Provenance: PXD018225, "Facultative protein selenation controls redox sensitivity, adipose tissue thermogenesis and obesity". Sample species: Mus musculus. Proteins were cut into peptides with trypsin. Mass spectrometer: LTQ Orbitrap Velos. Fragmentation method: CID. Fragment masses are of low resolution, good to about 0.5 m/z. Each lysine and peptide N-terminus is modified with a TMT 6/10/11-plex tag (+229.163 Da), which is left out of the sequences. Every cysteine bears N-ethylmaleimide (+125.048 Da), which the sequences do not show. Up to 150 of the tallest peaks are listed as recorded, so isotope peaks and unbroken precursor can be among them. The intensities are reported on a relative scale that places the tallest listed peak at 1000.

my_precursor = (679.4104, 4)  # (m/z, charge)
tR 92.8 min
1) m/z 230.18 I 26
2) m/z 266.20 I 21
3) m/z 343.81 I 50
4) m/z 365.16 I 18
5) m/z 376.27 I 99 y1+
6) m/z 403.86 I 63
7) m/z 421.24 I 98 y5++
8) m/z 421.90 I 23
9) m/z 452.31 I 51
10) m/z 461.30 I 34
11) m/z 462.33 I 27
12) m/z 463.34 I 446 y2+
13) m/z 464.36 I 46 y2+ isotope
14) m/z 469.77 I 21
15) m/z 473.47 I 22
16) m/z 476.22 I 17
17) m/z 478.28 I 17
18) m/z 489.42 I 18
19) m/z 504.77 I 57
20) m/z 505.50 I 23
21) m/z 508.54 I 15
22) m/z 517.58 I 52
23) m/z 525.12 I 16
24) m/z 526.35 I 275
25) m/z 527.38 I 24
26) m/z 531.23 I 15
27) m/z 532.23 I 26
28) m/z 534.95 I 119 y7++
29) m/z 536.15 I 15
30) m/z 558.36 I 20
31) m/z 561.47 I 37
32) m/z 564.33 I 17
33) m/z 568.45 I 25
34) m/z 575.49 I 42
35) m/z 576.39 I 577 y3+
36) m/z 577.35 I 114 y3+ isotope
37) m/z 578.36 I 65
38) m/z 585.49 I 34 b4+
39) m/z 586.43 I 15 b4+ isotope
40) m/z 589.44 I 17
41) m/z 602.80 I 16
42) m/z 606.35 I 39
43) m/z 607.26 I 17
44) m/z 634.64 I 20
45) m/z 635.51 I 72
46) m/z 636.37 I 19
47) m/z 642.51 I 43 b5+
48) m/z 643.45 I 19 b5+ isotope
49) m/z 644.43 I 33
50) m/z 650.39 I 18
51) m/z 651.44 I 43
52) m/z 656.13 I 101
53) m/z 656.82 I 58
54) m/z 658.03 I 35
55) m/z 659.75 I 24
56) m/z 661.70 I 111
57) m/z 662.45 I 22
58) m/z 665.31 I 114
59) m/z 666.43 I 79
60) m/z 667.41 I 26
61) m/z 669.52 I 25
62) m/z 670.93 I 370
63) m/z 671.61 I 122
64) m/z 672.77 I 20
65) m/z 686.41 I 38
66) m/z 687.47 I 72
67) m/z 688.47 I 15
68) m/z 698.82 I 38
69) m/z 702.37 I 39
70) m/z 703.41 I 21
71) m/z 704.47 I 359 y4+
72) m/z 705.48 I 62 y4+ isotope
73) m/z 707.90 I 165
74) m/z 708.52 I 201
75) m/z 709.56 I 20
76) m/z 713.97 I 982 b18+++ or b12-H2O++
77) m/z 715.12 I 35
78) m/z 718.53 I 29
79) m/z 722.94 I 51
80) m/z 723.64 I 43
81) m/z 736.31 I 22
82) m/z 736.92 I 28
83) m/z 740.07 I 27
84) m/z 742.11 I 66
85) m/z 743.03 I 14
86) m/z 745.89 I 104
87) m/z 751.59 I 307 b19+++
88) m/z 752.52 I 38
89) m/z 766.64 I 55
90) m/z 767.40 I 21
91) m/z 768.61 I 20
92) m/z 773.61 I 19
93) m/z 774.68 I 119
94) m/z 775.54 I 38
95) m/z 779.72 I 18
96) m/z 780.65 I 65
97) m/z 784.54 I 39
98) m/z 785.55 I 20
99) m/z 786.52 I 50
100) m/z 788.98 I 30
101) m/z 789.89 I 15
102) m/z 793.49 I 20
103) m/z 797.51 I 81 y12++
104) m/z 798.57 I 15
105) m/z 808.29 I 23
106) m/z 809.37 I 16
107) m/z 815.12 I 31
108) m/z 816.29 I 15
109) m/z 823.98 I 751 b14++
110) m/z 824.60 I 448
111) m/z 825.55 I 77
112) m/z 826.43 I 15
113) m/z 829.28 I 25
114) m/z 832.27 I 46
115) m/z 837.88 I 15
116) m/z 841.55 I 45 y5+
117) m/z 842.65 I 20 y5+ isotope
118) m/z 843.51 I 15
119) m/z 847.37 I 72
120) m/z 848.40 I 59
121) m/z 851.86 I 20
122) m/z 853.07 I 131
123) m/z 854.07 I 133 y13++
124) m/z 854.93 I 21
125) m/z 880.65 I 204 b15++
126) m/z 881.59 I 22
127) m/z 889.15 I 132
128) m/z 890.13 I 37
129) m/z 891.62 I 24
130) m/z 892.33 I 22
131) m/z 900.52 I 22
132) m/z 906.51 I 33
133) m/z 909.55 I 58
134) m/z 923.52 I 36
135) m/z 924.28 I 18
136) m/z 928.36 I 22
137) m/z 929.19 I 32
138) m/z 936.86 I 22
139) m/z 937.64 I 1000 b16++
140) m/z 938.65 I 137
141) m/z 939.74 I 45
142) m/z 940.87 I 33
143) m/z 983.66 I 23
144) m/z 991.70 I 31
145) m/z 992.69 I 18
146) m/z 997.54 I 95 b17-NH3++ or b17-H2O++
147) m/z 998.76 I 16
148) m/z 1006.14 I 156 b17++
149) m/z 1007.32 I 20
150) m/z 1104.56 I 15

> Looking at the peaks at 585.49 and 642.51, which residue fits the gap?
Measured gap 57.02 versus residue mass 57.02: a match to glycine (G).

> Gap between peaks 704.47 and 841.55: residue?
The spacing comes out at 137.08. That corresponds to histidine (H), residue mass 137.06.

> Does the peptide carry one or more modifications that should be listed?
None to report.

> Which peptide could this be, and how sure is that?
QGGLGPIRIPLLSDLNHQISK
Posterior probability: 99%

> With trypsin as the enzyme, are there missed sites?
1: after R8.

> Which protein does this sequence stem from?
Peroxiredoxin-4 (Prdx4, O08807), residues 169 to 189.

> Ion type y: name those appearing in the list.
y1, y2, y3, y4, y5, y7, y12 and y13.

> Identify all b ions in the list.
b4, b5, b14, b15, b16, b17 and b19.